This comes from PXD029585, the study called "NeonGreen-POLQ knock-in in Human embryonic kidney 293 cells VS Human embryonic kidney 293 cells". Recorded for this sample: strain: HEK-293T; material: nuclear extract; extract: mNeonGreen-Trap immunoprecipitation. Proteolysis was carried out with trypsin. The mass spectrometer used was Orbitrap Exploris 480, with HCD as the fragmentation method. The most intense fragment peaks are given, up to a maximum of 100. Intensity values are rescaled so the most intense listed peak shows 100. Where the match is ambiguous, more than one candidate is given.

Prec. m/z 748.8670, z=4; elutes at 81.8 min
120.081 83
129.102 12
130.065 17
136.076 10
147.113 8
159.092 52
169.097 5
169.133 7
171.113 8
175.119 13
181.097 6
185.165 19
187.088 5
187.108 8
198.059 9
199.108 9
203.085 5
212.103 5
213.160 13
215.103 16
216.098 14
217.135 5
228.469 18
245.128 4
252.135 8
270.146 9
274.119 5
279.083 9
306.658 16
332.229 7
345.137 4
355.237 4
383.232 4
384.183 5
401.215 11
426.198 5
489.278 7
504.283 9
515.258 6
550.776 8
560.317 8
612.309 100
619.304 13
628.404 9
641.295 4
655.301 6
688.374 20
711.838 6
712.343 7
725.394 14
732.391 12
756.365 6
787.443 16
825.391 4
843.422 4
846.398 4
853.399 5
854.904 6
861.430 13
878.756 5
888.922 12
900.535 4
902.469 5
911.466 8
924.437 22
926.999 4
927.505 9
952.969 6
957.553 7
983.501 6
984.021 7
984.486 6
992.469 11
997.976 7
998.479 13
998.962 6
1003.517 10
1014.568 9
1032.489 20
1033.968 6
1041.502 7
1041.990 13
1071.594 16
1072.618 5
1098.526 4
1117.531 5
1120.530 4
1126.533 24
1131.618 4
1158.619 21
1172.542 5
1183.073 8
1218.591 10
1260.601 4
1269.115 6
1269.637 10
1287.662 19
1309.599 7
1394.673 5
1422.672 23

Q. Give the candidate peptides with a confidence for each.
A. GASEDERLQWHLPEGAAFSWLPNPER
Posterior probability: 99%
Next best: none

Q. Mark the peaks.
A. 120.081 is imm(F) | 159.092 is imm(W) | 175.119 is y1 | 212.103 is internal PN | 216.098 is b3 | 274.119 is internal SW | 306.658 is y5++ | 345.137 is b4 | 384.183 is y3-NH3 | 401.215 is y3 | 426.198 is internal PEGAA | 515.258 is y4 | 612.309 is y5 | 655.301 is b11++ | 711.838 is b12++ | 712.343 is y18+++ | 725.394 is y6 | 853.399 is b15++ | 888.922 is b16++ | 911.466 is y7 | 924.437 is b17++ | 997.976 is b18++ | 998.479 is b18++ isotope | 1032.489 is b19-H2O++ | 1041.502 is b19++ | 1172.542 is b10 | 1269.637 is y11-H2O | 1287.662 is y11 | 1309.599 is b11 | 1394.673 is a12 | 1422.672 is b12

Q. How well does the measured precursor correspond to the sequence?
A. Expected m/z 748.8639; deviation +4.2 ppm.

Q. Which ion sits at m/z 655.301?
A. m/z 655.301 is assigned as b11++, that is, the first 11 residues (GASEDERLQWH), charge 2+.